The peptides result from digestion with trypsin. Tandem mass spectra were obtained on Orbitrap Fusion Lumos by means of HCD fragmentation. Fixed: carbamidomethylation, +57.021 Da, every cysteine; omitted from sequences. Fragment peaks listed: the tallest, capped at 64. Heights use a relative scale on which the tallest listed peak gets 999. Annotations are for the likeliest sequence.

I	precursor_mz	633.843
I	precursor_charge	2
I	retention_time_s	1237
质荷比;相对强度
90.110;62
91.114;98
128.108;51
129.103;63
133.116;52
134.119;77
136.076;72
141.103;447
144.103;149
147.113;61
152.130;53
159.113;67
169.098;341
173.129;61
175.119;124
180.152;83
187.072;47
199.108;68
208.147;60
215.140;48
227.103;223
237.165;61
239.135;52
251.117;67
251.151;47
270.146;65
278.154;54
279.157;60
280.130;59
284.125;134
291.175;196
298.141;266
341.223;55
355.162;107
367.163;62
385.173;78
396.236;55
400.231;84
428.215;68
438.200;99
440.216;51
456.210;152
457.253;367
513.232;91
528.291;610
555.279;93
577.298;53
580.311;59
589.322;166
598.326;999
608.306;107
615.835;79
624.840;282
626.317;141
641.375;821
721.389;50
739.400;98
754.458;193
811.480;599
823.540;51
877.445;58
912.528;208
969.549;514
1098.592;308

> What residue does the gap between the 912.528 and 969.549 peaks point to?
Measured gap 57.021 versus residue mass 57.021: a match to glycine (G).

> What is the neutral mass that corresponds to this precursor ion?
Take the m/z, subtract 1.00728, multiply what remains by 2, and you get 1265.671 Da.

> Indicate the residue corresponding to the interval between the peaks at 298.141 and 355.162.
With a residue mass of 57.021, glycine (G) matches the gap of 57.021.

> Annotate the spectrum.
175.119 [y1 +R], 400.231 [y4 +GPA], 457.253 [y5 +G], 528.291 [y6 +A], 641.375 [y7 +I], 754.458 [y8 +I], 811.480 [y9 +G], 912.528 [y10 +T], 969.549 [y11 +G], 1098.592 [y12 +E], 598.326 [y13++ +P], 169.098 [b2 +AP], 298.141 [b3 +E], 355.162 [b4 +G], 456.210 [b5 +T], 513.232 [b6 +G], 626.317 [b7 +I], 739.400 [b8 +I], 589.322 [y13-H2O++], 280.130 [b3-H2O], 438.200 [b5-H2O], 608.306 [b7-H2O], 721.389 [b8-H2O], 141.103 [a2], 270.146 [a3], 428.215 [a5], 624.840 [p-H2O++], 187.072 [int. EG], 199.108 [int. PE-CO], 227.103 [int. PE], 284.125 [int. PEG], 385.173 [int. PEGT], 555.279 [int. PEGTGI]

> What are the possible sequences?
APEGTGIIAGGPAR (99%)

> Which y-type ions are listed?
y1, y4, y5, y6, y7, y8, y9, y10, y11, y12 and y13.

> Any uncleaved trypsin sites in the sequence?
It has none.

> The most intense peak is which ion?
Assignment for m/z 598.326: y13++, i.e. the last 13 residues (PEGTGIIAGGPAR), charge 2+.